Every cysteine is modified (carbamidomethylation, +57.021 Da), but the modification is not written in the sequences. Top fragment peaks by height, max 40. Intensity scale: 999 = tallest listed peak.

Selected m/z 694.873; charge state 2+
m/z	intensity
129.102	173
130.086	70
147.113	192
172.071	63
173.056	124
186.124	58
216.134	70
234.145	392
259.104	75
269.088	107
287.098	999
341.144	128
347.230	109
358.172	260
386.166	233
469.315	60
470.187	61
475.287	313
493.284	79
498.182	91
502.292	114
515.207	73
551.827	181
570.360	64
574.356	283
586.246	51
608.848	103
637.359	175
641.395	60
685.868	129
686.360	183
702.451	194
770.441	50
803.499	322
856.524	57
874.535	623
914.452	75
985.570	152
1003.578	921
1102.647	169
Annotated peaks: 129.10 [y1-H2O] | 130.09 [y1-NH3] | 147.11 [y1] | 172.07 [int. GN] | 173.06 [b2] | 216.13 [y2-H2O] | 234.15 [y2] | 259.10 [a3] | 269.09 [b3-H2O] | 287.10 [b3] | 347.23 [y3] | 358.17 [a4] | 386.17 [b4] | 475.29 [y5] | 493.28 [y10-H2O++] | 498.18 [b5-NH3] | 502.29 [y10++] | 515.21 [b5] | 551.83 [y11++] | 574.36 [y6] | 586.25 [b6] | 608.85 [y12++] | 637.36 [y13++] | 685.87 [precursor-H2O++] | 686.36 [precursor-NH3++] | 702.45 [y7] | 803.50 [y8] | 856.52 [y9-H2O] | 874.54 [y9] | 914.45 [b9] | 985.57 [y10-H2O] | 1003.58 [y10] | 1102.65 [y11]
Assignment: DGNVEATKVGALSK
Certainty: almost certain
PTMs: none; Molecular formula: C58H101N17O22; Bond coverage: 12 of 13; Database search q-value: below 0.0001; Source protein: Thioredoxin (trxA, Q9X2T1); Protein's organism: Pseudomonas aeruginosa; Residues whose order the peaks leave open: G10-A11

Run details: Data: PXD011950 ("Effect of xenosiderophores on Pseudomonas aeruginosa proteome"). The sample is from Pseudomonas aeruginosa PAO1. The protease used was trypsin. Tandem mass spectra were obtained on Q Exactive.